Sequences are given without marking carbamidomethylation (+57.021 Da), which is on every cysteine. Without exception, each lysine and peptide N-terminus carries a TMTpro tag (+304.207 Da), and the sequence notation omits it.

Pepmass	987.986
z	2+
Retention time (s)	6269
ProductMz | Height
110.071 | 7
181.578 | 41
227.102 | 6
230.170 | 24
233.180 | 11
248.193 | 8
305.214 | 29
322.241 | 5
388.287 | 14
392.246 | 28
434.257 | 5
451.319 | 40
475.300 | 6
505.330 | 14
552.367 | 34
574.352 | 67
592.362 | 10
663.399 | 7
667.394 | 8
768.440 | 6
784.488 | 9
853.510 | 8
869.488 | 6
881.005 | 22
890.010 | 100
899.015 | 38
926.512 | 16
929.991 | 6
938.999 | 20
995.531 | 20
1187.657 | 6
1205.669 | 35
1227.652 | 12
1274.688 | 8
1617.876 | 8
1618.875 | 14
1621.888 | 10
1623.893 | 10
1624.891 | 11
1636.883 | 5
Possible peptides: {"SLS(ph)PLS(ph)GTTDTK": "confident"}
PTMs: phosphorylation on S3 and phosphorylation on S6; Chemical formula: C66[13C]14H139N15[15N]4O33P2; Calculated mass: 1973.9609 Da; Bond coverage: 8 of 11; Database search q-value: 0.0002; From protein: Apoptotic chromatin condensation inducer in the nucleus (Acin1, Q9JIX8); Protein's organism: Mus musculus; Measured neutral mass: 1973.957 Da
Fragment assignments: 305.214: tag ion, 392.246: b1, 451.319: y1, 505.330: b2, 552.367: y2, 574.352: b3-H3PO4, 667.394: y3, 768.440: y4, 784.488: b5-H3PO4, 869.488: y5, 926.512: y6, 938.999: p-H3PO4(2+), 995.531: y7-H3PO4, 1205.669: y9-H3PO4

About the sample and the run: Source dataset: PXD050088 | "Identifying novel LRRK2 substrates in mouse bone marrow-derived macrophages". Origin (species): Mus musculus. The study asks how the Parkinson's disease-linked LRRK2 G2019S variant, and a kinase-dead D1994A mutant, change LRRK2 substrate phosphorylation in mouse bone marrow-derived macrophages after lysosomal damage. Wild-type and mutant macrophages, untreated or treated with LLOMe, were compared by TMTpro 16-plex proteomics and phosphoproteomics with four replicates per condition. Recorded for this sample: material: bone marrow-derived macrophages. The protein sample was treated with trypsin for digestion. Fragment spectra were generated by HCD and measured on Orbitrap Eclipse.